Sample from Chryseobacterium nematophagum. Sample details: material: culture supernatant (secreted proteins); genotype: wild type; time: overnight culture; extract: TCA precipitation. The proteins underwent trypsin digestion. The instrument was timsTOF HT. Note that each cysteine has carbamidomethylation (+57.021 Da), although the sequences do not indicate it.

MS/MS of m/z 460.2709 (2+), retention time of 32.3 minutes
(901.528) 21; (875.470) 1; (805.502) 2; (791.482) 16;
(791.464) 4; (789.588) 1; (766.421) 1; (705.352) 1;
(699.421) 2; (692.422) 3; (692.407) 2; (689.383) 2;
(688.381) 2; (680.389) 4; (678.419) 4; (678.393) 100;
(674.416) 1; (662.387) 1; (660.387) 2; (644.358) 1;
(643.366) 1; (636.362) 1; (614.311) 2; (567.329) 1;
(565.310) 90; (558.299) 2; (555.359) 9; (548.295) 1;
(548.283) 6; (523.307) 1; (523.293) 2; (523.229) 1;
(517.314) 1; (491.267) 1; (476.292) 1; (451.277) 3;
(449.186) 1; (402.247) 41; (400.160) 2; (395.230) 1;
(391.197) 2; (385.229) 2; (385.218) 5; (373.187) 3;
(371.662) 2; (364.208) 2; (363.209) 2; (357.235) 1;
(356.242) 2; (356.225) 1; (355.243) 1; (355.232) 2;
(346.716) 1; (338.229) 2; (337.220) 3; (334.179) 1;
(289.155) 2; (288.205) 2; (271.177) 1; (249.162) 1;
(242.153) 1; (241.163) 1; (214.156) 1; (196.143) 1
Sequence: QLLYGGIR
Reliability: likely, 75%
Competing matches: QLLYGGLR (unlikely, 20%)
Observed mass: 918.527 Da
Fragment annotation under the best match:
ion	m/z
a2	214.16
b2	242.15
y2-NH3	271.18
y2	288.21
internal LYG	334.18
b3-H2O	337.22
b3	355.23
y4-NH3	385.22
internal LYGG	391.20
y4	402.25
y5-NH3	548.28
b5-NH3	558.30
y5	565.31
y6	678.39
y7	791.48